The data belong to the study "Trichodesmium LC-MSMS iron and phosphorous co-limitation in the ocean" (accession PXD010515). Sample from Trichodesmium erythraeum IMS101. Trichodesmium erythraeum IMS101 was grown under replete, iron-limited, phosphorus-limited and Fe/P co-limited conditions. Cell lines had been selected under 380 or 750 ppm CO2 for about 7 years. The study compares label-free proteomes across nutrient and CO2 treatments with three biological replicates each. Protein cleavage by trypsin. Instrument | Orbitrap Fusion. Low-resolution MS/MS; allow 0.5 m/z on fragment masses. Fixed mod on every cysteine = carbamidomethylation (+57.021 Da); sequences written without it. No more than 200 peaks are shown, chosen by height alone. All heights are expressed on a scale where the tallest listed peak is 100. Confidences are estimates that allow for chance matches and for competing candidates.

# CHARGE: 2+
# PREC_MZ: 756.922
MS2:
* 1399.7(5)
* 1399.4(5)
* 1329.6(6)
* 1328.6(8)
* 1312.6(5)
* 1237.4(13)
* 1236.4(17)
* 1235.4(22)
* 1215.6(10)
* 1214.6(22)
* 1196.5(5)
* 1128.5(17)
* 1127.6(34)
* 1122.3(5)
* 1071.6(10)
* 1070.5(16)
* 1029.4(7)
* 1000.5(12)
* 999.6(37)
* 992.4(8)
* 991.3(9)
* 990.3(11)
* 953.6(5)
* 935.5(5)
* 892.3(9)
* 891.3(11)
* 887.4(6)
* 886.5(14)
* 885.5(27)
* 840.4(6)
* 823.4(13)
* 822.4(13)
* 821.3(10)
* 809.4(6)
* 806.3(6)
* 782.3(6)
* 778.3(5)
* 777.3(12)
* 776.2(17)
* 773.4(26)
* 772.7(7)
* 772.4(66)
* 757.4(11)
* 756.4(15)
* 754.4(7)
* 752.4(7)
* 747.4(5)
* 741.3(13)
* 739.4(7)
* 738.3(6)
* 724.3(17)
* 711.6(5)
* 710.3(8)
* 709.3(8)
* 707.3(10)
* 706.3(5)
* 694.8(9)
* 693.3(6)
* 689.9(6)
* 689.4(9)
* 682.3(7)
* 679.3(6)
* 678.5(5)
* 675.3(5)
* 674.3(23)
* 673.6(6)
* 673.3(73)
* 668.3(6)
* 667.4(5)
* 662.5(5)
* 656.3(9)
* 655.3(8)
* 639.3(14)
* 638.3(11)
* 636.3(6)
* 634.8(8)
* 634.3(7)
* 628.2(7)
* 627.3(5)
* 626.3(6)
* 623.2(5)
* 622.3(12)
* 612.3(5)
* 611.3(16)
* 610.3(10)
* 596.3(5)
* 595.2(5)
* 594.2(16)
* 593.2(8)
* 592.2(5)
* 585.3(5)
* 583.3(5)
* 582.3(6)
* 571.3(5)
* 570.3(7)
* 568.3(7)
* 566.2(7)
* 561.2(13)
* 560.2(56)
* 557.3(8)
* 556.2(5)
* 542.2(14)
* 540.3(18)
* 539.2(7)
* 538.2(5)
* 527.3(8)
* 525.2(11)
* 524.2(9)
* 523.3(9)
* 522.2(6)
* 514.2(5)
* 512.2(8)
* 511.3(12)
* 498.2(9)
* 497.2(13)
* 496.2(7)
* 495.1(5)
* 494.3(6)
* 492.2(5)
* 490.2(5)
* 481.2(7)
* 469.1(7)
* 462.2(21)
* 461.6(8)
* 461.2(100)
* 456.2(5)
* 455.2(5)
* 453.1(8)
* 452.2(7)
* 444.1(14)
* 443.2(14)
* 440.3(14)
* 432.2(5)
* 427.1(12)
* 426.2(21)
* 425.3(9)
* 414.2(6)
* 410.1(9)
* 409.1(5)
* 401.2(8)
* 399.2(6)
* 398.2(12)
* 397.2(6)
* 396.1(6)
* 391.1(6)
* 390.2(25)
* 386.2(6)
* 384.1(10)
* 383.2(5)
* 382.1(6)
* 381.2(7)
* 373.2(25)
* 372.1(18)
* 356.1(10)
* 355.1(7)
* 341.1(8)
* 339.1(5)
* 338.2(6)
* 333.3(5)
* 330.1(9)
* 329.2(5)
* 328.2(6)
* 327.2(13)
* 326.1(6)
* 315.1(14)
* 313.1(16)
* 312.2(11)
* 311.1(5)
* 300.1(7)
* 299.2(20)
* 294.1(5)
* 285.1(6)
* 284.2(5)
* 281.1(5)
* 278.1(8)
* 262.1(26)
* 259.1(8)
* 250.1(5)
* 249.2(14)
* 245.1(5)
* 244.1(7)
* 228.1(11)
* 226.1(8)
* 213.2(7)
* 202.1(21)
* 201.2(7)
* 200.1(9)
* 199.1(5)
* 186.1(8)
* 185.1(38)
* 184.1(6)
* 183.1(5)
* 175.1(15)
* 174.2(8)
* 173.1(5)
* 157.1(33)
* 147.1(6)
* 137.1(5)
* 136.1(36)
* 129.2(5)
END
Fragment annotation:
mz,ion
147.1,y1+ +K
262.1,y2+ +D
390.2,y3+ +Q
461.2,y4+ +A
560.2,y5+ +V
673.3,y6+ +L
772.4,y7+ +V
885.5,y8+ +L
999.6,y9+ +N
1070.5,y10+ +A
1127.6,y11+ +G
1214.6,y12+ +S
1328.6,y13+ +N
1399.7,y14+ +A
185.1,b2+ +LA
299.2,b3+ +N
386.2,b4+ +S
443.2,b5+ +G
514.2,b6+ +A
628.2,b7+ +N
741.3,b8+ +L
840.4,b9+ +V
953.6,b10+ +L
244.1,y2-H2O+
372.1,y3-H2O+
373.2,y3-NH3+
444.1,y4-NH3+
542.2,y5-H2O+
655.3,y6-H2O+
754.4,y7-H2O+
281.1,b3-H2O+
425.3,b5-H2O+
426.2,b5-NH3+
496.2,b6-H2O+
497.2,b6-NH3+
610.3,b7-H2O+
611.3,b7-NH3+
724.3,b8-NH3+
822.4,b9-H2O+
823.4,b9-NH3+
935.5,b10-H2O+
157.1,a2+
391.1,y3+ iso1
561.2,y5+ iso1
612.3,b7-NH3+ iso1
886.5,y8+ iso1
1000.5,y9+ iso1
1071.6,y10+ iso1
1128.5,y11+ iso1
1215.6,y12+ iso1
1329.6,y13+ iso1
Sequence: LANSGANLVLVAQDK - 0.99
Modifications: none
Monoisotopic mass: 1511.8308 Da
Share of listed intensity explained: 43%
Cleavages seen: 14 of 14
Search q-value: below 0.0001
Protein match: Short-chain dehydrogenase/reductase SDR (Tery_3927, Q10XR6)
Measured neutral mass: 1511.829 Da
Order taken from the database: none